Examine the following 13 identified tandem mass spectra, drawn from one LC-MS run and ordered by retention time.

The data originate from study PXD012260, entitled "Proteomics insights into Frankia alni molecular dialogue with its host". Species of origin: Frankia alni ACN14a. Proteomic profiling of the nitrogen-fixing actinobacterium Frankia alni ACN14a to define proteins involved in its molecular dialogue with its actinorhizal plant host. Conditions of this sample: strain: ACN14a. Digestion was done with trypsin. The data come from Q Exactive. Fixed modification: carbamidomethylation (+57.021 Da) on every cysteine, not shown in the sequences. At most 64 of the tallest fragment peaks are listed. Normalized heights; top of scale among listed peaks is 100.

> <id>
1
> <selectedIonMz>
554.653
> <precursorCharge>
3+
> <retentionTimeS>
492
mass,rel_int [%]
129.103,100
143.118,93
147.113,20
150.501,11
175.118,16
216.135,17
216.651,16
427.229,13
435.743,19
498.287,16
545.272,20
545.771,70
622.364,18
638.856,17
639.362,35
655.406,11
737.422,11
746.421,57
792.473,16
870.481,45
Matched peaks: y1 +K at 147.113; y8 at 870.481; y8++ at 435.743; y12++ at 638.856; y14++ +SK at 746.421; b7 at 655.406; b8 +H at 792.473; y1-H2O at 129.103; y8-NH3++ at 427.229; y14-H2O++ at 737.422; a2 at 143.118; int(SK) at 216.135
Potential peptides: {"AVSKGVIHPNQAANKK": 0.90}

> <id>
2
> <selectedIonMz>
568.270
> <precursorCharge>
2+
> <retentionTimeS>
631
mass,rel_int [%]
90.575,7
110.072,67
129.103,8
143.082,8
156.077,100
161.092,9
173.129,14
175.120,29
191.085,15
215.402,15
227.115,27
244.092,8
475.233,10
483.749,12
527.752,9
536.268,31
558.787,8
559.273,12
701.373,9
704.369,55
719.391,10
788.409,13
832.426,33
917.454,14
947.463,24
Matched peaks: y1 +R at 175.120; y8 at 704.369; y10 +GA at 832.426; y11 +D at 947.463; a2 at 161.092; p-H2O++ at 559.273; int(DGA) at 244.092
Potential peptides: {"STDGAGGTGASVR": 0.90}

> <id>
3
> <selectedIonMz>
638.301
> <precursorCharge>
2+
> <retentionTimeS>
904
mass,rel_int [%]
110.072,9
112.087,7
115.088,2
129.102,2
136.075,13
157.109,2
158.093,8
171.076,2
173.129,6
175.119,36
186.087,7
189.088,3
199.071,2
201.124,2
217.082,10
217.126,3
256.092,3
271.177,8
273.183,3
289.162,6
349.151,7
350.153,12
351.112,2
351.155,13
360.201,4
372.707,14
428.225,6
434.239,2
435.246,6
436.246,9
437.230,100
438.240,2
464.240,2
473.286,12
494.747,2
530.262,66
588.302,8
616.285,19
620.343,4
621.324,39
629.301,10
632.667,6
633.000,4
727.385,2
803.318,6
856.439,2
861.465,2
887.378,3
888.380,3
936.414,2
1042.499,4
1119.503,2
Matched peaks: y1 +R at 175.119; y3 +GG at 289.162; y4 +A at 360.201; y5 +L at 473.286; y7++ +RD at 372.707; y8++ +E at 437.230; y9++ +D at 494.747; y10++ +A at 530.262; b2 +TD at 217.082; b7 at 803.318; y1-H2O at 157.109; y1-NH3 at 158.093; y7-NH3 at 727.385; y8-H2O++ at 428.225; y10-NH3 at 1042.499; b2-H2O at 199.071; a2 at 189.088; p-H2O++ at 629.301; int(AGG) at 186.087; immonium R-NH3 at 112.087
Potential peptides: {"TDADERDLAGGR": 0.99}

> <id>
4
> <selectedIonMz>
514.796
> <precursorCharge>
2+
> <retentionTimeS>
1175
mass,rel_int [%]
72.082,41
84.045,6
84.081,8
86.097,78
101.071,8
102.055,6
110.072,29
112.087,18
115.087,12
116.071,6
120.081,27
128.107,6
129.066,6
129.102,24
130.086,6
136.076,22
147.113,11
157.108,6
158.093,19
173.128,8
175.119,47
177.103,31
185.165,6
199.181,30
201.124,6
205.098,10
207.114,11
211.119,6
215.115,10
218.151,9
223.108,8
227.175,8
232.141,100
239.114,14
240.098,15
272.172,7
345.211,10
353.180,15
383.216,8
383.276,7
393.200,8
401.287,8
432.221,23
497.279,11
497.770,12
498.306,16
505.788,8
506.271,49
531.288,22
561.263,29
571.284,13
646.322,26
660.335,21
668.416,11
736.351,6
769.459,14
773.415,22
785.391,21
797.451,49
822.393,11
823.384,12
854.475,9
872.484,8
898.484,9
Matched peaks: y1 +R at 175.119; y2 +G at 232.141; y4 +AE at 432.221; y5 +V at 531.288; y6 +D at 646.322; b2 +LL at 227.175; b3 +R at 383.276; b4 +D at 498.306; b6 +VA at 668.416; b7 +E at 797.451; b8 +G at 854.475; y1-H2O at 157.108; y1-NH3 at 158.093; y2-NH3 at 215.115; y7-NH3 at 785.391; y7-NH3++ at 393.200; y8-NH3 at 898.484; a2 at 199.181; a7 at 769.459; p-H2O++ at 505.788; immonium V at 72.082; immonium E-H2O at 84.045; immonium L/I at 86.097; immonium E at 102.055; immonium R-NH3 at 112.087
Potential peptides: {"LLRDVAEGR": 0.99}

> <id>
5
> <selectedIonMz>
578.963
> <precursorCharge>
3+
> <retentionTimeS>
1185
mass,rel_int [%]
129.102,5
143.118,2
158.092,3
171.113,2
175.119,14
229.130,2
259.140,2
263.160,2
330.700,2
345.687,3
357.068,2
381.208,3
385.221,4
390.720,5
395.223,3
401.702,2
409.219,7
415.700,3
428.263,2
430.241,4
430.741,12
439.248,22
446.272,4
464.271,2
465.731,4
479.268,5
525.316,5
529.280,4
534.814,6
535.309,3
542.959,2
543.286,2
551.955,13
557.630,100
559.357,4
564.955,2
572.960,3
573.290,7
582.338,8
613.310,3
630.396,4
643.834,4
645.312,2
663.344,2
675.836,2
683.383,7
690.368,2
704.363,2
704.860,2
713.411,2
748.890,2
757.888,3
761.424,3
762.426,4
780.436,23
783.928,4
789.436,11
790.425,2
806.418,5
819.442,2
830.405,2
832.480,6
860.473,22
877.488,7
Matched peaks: y1 +R at 175.119; y4 +VTA at 446.272; y5 +I at 559.357; y6 +A at 630.396; y11++ at 675.836; b3 +RLD at 385.221; b6 +RCE at 830.405; b6++ at 415.700; b10++ at 645.312; y1-NH3 at 158.092; y2-NH3 at 229.130; y4-H2O at 428.263; y11-CH4SO++ at 643.834; p-CH4SO+++ at 557.630; p-H2O+++ at 572.960; p-NH3+++ at 573.290
Potential peptides: {"RLDRCEQM[Oxidation]AIVTAR": 0.90}

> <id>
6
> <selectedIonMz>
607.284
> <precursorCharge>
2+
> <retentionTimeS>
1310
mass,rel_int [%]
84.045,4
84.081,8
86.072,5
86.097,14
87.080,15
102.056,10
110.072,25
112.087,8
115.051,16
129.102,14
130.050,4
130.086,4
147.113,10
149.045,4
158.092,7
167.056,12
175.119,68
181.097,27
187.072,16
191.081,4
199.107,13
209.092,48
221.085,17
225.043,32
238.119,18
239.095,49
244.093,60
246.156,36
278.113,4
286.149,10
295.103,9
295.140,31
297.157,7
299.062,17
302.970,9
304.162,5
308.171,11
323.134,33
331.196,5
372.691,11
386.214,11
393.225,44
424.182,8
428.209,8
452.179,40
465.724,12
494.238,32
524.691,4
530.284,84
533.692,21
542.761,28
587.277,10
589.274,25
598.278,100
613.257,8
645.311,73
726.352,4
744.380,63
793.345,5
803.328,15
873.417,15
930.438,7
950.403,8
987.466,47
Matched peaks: y1 +R at 175.119; y2 +A at 246.156; y3 +F at 393.225; y4 +H at 530.284; y5 +D at 645.311; y6 +V at 744.380; y6++ at 372.691; y7 +E at 873.417; y8 +G at 930.438; y8++ at 465.724; y9 +G at 987.466; y9++ at 494.238; y10++ +P at 542.761; y1-NH3 at 158.092; y7-H2O++ at 428.209; b2-H2O at 209.092; b4-H2O at 323.134; b5-H2O at 452.179; b8-H2O at 803.328; b9-H2O at 950.403; a1 at 102.056; a2 at 199.107; p-H2O++ at 598.278; int(GG) at 115.051; int(GE) at 187.072; int(GGE) at 244.093; immonium E-H2O at 84.045; immonium H at 110.072; immonium R-NH3 at 112.087
Potential peptides: {"EPGGEVDHFAR": 0.99}

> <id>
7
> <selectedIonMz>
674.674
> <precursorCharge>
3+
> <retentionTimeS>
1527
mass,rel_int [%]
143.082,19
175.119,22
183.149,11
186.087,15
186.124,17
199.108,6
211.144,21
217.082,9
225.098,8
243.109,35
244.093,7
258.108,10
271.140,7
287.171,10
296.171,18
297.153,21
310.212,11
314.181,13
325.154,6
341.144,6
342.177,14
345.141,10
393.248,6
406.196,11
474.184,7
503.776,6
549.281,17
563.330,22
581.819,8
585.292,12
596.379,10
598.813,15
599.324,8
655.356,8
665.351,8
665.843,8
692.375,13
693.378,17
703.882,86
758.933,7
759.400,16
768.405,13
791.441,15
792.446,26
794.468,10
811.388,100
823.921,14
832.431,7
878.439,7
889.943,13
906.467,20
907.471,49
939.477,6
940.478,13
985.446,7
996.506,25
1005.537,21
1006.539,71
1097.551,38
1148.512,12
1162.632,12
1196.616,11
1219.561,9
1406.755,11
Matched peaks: y1 +R at 175.119; y5 at 585.292; y7 +PE at 811.388; y7++ at 406.196; y8 +K at 939.477; y9 +G at 996.506; y10 +T at 1097.551; y10++ at 549.281; y11 +V at 1196.616; y11++ at 598.813; y12++ +L at 655.356; y13 +P at 1406.755; y13++ at 703.882; y14++ +E at 768.405; y15++ +Q at 832.431; y16++ +D at 889.943; y17++ +T at 940.478; b2 +AA at 143.082; y14-H2O++ at 759.400; y15-NH3++ at 823.921; b4-H2O at 341.144; int(PL-CO) at 183.149; int(GK) at 186.124; int(PL) at 211.144; int(TD) at 217.082; int(DQ) at 244.093; int(QE) at 258.108; int(TGK) at 287.171; int(PLV) at 310.212; int(TDQ) at 345.141; int(TDQE) at 474.184; int(PLVTGK) at 596.379
Potential peptides: {"AATDQEPLVTGKPEAAMHR": 0.99}
Likely interfering peptide: ANGVVDVEPYRK [z=2] - b2 at 186.087; b3 at 243.109; b4 at 342.177; y4 at 563.330; y5 at 692.375; y6 at 791.441; y7 at 906.467; y8 at 1005.537

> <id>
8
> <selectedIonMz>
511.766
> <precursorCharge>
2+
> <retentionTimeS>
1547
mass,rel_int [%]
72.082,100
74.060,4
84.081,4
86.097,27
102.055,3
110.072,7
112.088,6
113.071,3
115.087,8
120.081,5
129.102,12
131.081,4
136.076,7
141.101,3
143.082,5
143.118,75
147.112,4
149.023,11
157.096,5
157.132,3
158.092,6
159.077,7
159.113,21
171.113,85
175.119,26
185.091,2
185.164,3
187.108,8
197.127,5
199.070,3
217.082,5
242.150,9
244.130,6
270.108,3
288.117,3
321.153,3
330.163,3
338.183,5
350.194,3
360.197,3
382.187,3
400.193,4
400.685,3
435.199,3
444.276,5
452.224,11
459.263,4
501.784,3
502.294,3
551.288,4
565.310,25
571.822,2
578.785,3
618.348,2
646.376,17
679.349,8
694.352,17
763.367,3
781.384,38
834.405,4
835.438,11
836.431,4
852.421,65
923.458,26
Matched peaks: y1 +R at 175.119; y2 +Y at 338.183; y3 +N at 452.224; y4 +L at 565.310; y5 +E at 694.352; y6 +S at 781.384; y7 +A at 852.421; y8 +A at 923.458; b2 +VA at 171.113; b3 +A at 242.150; y1-NH3 at 158.092; y2-NH3 at 321.153; y3-NH3 at 435.199; y6-H2O at 763.367; y6-H2O++ at 382.187; y7-H2O at 834.405; a2 at 143.118; int(AA-CO) at 115.087; int(AS-CO) at 131.081; int(AA) at 143.082; int(AS) at 159.077; int(SE-H2O) at 199.070; int(SE) at 217.082; int(ASE-H2O) at 270.108; int(ASE) at 288.117; int(SEL) at 330.163; immonium V at 72.082; immonium L/I at 86.097; immonium E at 102.055; immonium R-NH3 at 112.088; immonium Y at 136.076
Potential peptides: {"VAASELNYR": 0.99}

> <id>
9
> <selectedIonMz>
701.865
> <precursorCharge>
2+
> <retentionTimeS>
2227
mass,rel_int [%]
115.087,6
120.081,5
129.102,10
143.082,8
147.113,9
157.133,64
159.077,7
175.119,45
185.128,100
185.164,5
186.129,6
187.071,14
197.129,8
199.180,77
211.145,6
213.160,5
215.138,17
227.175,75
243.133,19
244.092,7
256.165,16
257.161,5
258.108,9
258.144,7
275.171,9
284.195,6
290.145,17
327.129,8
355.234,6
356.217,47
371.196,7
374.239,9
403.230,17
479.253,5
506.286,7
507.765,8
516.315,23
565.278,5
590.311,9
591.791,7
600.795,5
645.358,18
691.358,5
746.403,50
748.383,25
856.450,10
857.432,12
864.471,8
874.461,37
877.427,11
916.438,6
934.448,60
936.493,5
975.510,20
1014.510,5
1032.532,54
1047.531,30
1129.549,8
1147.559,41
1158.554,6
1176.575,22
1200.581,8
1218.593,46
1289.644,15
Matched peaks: y1 +R at 175.119; y2 +D at 290.145; y3 +L at 403.230; y4 +L at 516.315; y5 +E at 645.358; y6 +T at 746.403; y7 +Q at 874.461; y8 +T at 975.510; y9 +G at 1032.532; y10 +D at 1147.559; y11 +A at 1218.593; y12 +A at 1289.644; b2 +LA at 185.128; b3 +A at 256.165; b4 +D at 371.196; y7-H2O at 856.450; y7-NH3 at 857.432; y8-H2O++ at 479.253; y9-H2O++ at 507.765; y10-H2O at 1129.549; y10-H2O++ at 565.278; y11-H2O at 1200.581; y11-H2O++ at 600.795; a2 at 157.133; int(AA-CO) at 115.087; int(AA) at 143.082; int(GT) at 159.077; int(AD) at 187.071; int(EL-CO) at 215.138; int(EL) at 243.133; int(ADG) at 244.092; int(AAD) at 258.108
Potential peptides: {"LAADGTQTELLDR": 0.99}
Likely interfering peptide: ILEIGEGTSEVQK [z=2] - y1 at 147.113; b2 at 227.175; y2 at 275.171; b3 at 356.217; y3 at 374.239; y5 at 590.311; y6 at 691.358; y7 at 748.383; y8 at 877.427; y9 at 934.448; y10 at 1047.531; y11 at 1176.575

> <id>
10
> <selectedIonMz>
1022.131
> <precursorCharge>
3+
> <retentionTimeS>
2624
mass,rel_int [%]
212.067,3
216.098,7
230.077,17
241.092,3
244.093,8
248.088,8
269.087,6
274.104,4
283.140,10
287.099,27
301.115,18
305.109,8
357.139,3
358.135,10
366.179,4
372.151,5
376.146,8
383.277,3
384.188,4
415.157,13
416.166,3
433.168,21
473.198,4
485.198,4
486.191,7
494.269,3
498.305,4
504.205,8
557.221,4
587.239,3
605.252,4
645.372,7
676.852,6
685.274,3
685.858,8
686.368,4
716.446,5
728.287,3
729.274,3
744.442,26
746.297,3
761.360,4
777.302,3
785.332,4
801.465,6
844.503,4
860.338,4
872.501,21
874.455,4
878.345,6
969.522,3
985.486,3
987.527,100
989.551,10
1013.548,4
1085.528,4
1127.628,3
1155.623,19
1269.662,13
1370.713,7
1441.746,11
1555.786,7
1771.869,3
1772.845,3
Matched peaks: y3 +DGG at 248.088; y4 +G at 305.109; y5 +A at 376.146; y6 +G at 433.168; y7 +A at 504.205; y8 +T at 605.252; y10 +GD at 777.302; y11 +T at 878.345; b3 +ILR at 383.277; b4 +D at 498.305; b5 +F at 645.372; b6 +V at 744.442; b7 +G at 801.465; b8 +A at 872.501; b9 +D at 987.527; b9++ at 494.269; b11 +PA at 1155.623; b12 +N at 1269.662; b13 +T at 1370.713; b13++ at 685.858; b14 +A at 1441.746; b15 +N at 1555.786; b17 +TD at 1771.869; y3-H2O at 230.077; y4-H2O at 287.099; y5-H2O at 358.135; y6-H2O at 415.157; y7-H2O at 486.191; y8-H2O at 587.239; y11-H2O at 860.338; b9-H2O at 969.522; b13-H2O++ at 676.852; a6 at 716.446; a8 at 844.503; a11 at 1127.628; int(NT) at 216.098; int(GAD) at 244.093; int(TGD) at 274.104; int(PAN) at 283.140; int(GAGD) at 301.115; int(PANT) at 384.188
Potential peptides: {"ILRDFVGADPANTANTDNTAETGDTAGAGDGG": 0.99}

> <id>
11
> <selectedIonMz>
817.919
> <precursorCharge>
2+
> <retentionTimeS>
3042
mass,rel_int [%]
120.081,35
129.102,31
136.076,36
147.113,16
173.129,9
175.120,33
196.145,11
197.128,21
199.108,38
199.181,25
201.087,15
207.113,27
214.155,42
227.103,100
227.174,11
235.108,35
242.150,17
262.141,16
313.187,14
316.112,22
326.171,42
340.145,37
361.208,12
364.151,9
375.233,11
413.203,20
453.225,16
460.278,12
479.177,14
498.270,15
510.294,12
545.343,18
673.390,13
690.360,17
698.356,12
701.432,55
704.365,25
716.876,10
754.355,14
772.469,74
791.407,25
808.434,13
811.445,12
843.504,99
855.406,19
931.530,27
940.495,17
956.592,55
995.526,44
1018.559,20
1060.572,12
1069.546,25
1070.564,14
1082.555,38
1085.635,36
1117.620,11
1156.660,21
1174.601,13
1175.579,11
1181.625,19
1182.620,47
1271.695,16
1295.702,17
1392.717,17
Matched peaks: y1 +R at 175.120; y3 +VT at 375.233; y5 +AV at 545.343; y7 +GV at 701.432; y8 +A at 772.469; y9 +A at 843.504; y10 +L at 956.592; y11 +E at 1085.635; y12 +A at 1156.660; y13 +D at 1271.695; b2 +YA at 235.108; b3 +E at 364.151; b4 +D at 479.177; a2 at 207.113; int(LAAG) at 313.187; int(AED) at 316.112; immonium Y at 136.076
Potential peptides: {"YAEDAELAAGVAVVTR": 0.99}
Likely interfering peptide: ILPEVSPAM[Oxidation]GLYTVK [z=2] - y1 at 147.113; b2 at 227.174; y4 at 510.294; y9 at 995.526; y10 at 1082.555; y11 at 1181.625

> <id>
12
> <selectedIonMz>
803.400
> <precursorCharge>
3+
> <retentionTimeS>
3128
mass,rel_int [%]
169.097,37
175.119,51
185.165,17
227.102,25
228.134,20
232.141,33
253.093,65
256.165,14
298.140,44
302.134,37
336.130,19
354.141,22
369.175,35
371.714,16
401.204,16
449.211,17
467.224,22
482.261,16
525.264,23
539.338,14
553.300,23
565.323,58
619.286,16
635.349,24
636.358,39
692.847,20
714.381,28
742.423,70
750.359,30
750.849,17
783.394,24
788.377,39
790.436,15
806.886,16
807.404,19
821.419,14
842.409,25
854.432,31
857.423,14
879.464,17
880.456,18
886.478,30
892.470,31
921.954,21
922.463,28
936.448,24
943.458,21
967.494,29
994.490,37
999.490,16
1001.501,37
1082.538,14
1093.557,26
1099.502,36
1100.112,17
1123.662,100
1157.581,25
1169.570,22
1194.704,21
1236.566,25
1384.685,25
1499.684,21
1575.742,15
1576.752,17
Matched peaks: y1 +R at 175.119; y2 +G at 232.141; y5 +PHV at 565.323; y6 +A at 636.358; y7 +M[Oxidation] at 783.394; y8 +A at 854.432; y10 +DL at 1082.538; y11 +S at 1169.570; y15 at 1499.684; y15++ at 750.359; y16++ +I at 806.886; y17++ +A at 842.409; y8-CH4SO at 790.436; int(AIA) at 256.165; int(PAE) at 298.140; int(PAEA) at 369.175; int(PAEAI) at 482.261; int(PAEAIA) at 553.300
Potential peptides: {"GVSPAEAIAIGDSASDLAM[Oxidation]APHVGR": 0.90}
Likely interfering peptide: DHTINIIDTPGHVDFTVEVER [z=3] - b2 at 253.093; b3 at 354.141; b4 at 467.224; b8 at 922.463; y8 at 994.490; y9 at 1093.557; y12 at 1384.685

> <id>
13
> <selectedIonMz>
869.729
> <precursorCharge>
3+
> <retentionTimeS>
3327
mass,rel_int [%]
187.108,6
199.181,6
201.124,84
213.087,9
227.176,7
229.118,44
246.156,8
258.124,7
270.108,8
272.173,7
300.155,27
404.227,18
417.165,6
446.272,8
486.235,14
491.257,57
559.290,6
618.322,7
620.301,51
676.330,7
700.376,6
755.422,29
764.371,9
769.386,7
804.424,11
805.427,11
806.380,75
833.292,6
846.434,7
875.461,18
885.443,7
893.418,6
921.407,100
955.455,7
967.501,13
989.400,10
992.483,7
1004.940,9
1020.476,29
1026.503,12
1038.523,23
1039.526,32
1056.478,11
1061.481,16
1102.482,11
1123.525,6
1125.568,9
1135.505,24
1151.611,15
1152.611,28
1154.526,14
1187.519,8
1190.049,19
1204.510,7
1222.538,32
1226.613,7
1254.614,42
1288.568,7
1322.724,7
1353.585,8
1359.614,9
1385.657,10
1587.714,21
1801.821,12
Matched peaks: y2 +AR at 246.156; y4 +GT at 404.227; y5 +S at 491.257; y6 +E at 620.301; y7 +W at 806.380; y8 +D at 921.407; y9 +V at 1020.476; y10 +D at 1135.505; y11 +S at 1222.538; y12 +M at 1353.585; y18++ at 1004.940; y19++ +L at 1061.481; y20++ +W at 1154.526; y21++ +A at 1190.049; b2 +DI at 229.118; b3 +A at 300.155; b4 +W at 486.235; b6 +LR at 755.422; b8 +PD at 967.501; b10 +GT at 1125.568; b11 +E at 1254.614; b12 +M at 1385.657; b14 +SD at 1587.714; b16 +VD at 1801.821; b19++ +WES at 1102.482; a2 at 201.124; a11 at 1226.613; int(PD) at 213.087; int(AW) at 258.124; int(PDG) at 270.108; int(SDVD) at 417.165
Potential peptides: {"DIAWLRPDGTEMSDVDWESGTAR": 0.99}